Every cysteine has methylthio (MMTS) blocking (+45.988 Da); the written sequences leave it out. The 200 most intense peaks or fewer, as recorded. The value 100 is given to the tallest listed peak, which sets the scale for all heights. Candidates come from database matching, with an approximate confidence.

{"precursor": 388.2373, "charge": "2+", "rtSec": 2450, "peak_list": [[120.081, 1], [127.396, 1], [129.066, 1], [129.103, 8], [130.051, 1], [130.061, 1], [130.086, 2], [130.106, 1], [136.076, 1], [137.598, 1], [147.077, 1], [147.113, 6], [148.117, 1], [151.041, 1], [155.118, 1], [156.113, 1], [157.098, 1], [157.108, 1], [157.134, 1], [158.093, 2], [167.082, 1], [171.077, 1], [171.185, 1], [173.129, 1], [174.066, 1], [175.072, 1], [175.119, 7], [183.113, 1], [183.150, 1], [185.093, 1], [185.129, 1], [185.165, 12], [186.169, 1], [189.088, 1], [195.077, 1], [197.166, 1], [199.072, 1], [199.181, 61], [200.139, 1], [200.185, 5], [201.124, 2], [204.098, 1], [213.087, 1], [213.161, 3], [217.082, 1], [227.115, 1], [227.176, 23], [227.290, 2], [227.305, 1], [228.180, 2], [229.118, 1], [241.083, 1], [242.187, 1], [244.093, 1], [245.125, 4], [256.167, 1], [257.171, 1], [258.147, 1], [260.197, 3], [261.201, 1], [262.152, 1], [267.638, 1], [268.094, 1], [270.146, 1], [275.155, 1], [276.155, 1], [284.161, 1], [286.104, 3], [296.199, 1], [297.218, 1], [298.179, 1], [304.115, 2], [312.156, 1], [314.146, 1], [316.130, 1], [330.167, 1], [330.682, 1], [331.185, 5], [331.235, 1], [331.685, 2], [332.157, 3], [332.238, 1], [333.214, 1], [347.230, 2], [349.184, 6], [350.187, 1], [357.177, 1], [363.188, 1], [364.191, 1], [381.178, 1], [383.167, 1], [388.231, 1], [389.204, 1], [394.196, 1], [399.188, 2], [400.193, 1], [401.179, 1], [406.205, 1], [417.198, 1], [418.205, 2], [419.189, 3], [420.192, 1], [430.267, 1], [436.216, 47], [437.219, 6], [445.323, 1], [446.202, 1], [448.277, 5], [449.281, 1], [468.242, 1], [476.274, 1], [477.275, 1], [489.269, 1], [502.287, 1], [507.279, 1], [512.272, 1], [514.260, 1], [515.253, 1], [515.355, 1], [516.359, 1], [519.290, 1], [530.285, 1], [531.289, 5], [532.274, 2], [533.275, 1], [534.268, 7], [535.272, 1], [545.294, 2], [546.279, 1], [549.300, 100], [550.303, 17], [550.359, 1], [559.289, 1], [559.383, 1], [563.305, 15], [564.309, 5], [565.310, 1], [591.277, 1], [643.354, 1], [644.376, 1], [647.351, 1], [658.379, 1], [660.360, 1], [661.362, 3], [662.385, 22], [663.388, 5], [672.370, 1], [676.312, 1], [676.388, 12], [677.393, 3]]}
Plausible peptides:
1. LLISSSR (likely)
2. LLLSSSR (long shot)
3. ILISSSR (long shot)
The sequence fits with Ile and with Leu.
Observed mass: 774.460 Da
Peak identities (top candidate): {"175.119": "y1", "262.152": "y2", "349.184": "y3", "436.216": "y4", "549.300": "y5", "275.155": "y5²⁺", "662.385": "y6", "227.176": "b2", "157.108": "y1-H2O", "158.093": "y1-NH3", "245.125": "y2-NH3", "332.157": "y3-NH3", "418.205": "y4-H2O", "419.189": "y4-NH3", "531.289": "y5-H2O", "532.274": "y5-NH3", "644.376": "y6-H2O", "199.181": "a2", "147.077": "internal SS-CO", "173.129": "internal IS-CO", "175.072": "internal SS", "183.113": "internal IS-H2O", "201.124": "internal IS", "200.185": "a2 M+1", "228.180": "b2 M+1", "350.187": "y3 M+1", "420.192": "y4-NH3 M+1", "437.219": "y4 M+1", "533.275": "y5-NH3 M+1", "550.303": "y5 M+1", "663.388": "y6 M+1"}

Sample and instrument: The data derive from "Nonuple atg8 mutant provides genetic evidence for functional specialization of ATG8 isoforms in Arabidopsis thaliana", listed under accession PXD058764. The origin of the sample is Arabidopsis thaliana. The protease here was trypsin. Recorded with HCD fragmentation (instrument: Orbitrap Exploris 480).